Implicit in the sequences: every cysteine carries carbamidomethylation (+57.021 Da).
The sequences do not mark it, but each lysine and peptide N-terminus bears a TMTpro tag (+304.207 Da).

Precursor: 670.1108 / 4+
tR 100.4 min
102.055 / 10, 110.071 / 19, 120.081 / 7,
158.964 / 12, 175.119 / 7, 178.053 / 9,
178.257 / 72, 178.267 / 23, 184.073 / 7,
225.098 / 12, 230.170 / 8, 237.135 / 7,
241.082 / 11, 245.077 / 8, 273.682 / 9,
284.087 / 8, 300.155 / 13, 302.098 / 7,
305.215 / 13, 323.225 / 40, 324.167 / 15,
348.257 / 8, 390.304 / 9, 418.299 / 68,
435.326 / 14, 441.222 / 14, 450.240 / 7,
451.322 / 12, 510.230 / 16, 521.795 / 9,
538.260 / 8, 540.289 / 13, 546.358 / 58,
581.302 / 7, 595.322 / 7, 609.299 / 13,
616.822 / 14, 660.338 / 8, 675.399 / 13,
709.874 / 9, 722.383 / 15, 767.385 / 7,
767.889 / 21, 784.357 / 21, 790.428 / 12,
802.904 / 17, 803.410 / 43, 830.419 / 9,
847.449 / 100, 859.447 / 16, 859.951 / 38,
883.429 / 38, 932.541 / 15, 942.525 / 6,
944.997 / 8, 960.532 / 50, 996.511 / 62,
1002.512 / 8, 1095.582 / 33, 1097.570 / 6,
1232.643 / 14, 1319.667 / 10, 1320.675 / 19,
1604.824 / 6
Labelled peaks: immonium E 102.055, immonium H 110.071, y(1) 175.119, SH internal 225.098, HV internal 237.135, ED internal 245.077, EDG-H2O internal 284.087, LAD internal 300.155, EDG internal 302.098, cleaved tag 305.215, VSH internal 324.167, a(1) 390.304, b(1) 418.299, y(3) 441.222, y(4) 540.289, b(2) 546.358, y(10)++ 616.822, y(11)++ 660.338, b(3) 675.399, y(12)++ 709.874, y(13)++ 767.385, y(6) 784.357, b(4) 790.428, y(14)++ 802.904, b(5)-NH3 830.419, b(5) 847.449, y(15)++ 859.447, y(7) 883.429, a(6) 932.541, b(6)-H2O 942.525, b(6) 960.532, y(8) 996.511, y(9) 1095.582, y(10) 1232.643, y(11) 1319.667
Call: LQEDGLLADVSHVIVDEVHER (99%)
PTMs: only the fixed ones | Formula: C110[13C]7H190N30[15N]2O39 | Explained intensity: 61% | Cleavages seen: 18 of 20 | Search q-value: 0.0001 | Source protein: ATP-dependent RNA helicase DHX29 (Dhx29, Q6PGC1) | Species: Mus musculus | Precursor neutral mass: 2676.414 Da

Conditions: Sample: Mus musculus. Recorded for this sample: material: heart. The enzyme used for digestion was trypsin. How were the spectra acquired? On Orbitrap Fusion Lumos, using HCD.